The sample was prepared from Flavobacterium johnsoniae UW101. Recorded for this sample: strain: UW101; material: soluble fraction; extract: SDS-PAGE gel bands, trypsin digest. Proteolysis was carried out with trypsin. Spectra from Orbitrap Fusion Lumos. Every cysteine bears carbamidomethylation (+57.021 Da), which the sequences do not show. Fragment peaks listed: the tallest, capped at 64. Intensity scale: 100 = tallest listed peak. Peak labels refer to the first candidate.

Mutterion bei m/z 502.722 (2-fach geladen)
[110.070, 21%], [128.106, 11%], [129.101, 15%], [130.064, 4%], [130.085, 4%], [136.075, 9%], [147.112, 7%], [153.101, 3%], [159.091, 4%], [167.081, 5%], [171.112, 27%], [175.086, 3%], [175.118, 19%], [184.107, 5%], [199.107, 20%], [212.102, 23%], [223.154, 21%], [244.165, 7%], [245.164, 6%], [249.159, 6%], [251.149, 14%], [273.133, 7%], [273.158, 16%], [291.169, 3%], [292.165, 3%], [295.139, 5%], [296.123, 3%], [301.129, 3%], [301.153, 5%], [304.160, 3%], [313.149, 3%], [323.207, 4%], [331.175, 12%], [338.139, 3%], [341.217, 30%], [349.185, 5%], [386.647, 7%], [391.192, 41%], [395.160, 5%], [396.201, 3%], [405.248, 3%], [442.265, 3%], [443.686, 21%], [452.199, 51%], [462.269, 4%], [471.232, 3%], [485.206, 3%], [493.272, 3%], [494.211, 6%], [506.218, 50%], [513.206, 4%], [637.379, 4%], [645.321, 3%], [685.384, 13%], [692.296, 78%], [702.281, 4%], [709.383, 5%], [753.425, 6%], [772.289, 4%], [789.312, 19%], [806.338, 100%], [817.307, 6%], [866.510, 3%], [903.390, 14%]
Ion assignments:
mz,ion
159.09,immonium W
171.11,a_2
175.12,y_1
184.11,int. PN-CO
199.11,b_2
212.10,int. PN
273.13,int. NW-CO
295.14,b_3-H2O
296.12,b_3-NH3
301.13,int. NW
304.16,y_2
313.15,b_3
338.14,y_5-NH3++
391.19,y_3
395.16,y_6-NH3++
443.69,y_7-NH3++
452.20,y_7++
494.21,parent-NH3++
506.22,y_4
513.21,int. PNWD
692.30,y_5
789.31,y_6-NH3
806.34,y_6
903.39,y_7
Putative peptide: TPNWDSER [firm, 99%]
Matched intensity: 64%
Species: Flavobacterium johnsoniae
Measured neutral mass: 1003.429 Da
Residues whose order the peaks leave open: none